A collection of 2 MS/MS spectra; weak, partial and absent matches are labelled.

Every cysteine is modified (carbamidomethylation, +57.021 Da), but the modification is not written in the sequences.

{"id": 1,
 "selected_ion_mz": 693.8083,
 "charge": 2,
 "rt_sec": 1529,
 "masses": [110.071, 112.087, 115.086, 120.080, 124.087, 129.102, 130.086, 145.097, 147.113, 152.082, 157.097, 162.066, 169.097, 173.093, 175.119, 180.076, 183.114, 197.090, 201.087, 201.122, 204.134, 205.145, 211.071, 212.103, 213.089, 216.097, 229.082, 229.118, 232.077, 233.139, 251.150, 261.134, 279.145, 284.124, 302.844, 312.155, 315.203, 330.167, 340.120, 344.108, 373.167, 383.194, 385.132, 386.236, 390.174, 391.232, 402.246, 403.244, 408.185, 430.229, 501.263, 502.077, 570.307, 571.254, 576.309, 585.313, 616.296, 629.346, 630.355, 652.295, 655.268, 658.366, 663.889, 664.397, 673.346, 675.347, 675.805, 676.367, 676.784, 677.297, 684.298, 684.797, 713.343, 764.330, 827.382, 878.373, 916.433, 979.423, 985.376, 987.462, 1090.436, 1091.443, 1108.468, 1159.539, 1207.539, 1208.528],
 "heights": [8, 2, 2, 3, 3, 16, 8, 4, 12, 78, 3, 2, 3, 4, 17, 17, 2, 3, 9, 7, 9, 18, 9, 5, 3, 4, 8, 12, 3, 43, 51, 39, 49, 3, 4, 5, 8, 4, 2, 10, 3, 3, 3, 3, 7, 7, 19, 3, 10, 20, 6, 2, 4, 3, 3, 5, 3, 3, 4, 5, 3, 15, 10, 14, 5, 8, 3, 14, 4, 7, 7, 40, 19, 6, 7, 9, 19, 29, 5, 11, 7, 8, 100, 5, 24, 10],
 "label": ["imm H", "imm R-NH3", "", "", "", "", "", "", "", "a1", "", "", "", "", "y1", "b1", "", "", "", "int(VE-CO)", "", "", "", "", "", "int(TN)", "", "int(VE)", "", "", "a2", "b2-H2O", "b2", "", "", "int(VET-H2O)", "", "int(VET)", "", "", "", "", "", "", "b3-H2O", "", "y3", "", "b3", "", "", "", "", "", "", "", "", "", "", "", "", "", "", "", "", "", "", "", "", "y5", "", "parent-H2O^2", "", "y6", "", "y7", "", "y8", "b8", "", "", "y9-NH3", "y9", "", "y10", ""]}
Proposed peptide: [Acetyl]-HVETNSCDVQR
Assignment confidence: more likely than not, 80%
Other possibilities: something unlisted - less likely, 20%

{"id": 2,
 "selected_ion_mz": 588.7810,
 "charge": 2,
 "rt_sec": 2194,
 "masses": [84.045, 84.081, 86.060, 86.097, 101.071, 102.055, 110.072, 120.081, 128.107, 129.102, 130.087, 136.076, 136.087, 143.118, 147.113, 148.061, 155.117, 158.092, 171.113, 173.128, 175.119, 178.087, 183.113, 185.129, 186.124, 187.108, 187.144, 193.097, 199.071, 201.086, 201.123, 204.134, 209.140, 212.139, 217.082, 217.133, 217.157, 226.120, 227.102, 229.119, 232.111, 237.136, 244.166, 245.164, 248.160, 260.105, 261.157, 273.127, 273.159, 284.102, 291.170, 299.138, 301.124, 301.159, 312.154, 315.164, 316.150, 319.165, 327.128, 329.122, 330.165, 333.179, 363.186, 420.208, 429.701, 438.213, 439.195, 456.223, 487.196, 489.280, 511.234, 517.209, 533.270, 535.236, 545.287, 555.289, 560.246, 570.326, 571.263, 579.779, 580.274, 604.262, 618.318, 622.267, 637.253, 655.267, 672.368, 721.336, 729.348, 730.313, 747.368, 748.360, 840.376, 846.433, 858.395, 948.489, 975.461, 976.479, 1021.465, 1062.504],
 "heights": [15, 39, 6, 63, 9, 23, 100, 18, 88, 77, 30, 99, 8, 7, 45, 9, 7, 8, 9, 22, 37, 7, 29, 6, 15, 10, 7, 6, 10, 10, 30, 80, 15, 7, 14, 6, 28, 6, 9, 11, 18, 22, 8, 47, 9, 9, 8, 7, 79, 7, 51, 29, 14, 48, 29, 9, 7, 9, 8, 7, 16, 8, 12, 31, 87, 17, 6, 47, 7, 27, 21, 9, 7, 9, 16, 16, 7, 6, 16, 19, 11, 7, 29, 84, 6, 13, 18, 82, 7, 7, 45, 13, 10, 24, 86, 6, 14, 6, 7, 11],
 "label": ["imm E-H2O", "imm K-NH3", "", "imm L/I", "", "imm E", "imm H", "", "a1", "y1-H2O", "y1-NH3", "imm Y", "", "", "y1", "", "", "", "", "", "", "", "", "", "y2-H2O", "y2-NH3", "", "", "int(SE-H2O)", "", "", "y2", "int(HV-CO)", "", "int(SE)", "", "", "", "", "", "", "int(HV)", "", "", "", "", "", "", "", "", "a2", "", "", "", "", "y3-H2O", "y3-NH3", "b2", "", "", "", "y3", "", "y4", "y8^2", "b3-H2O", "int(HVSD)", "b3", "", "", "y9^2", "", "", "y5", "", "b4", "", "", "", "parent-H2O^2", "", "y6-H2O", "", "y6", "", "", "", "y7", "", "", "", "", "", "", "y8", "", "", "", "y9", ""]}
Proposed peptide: [Acetyl]-LYHVSDSEGK
Assignment confidence: highly likely, 90%
Theoretical neutral mass: 1175.5459 Da
Bonds covered: 9 of 9
Species: Mus musculus

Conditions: Organism: Mus musculus. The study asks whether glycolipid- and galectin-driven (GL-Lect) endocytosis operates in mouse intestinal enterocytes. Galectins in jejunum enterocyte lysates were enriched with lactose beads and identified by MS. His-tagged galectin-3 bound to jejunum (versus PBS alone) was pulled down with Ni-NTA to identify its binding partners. Conditions of this sample: strain: C57BL/6; material: jejunum enterocytes. The peptides come from proteins digested with trypsin. The experiment used HCD for fragmentation.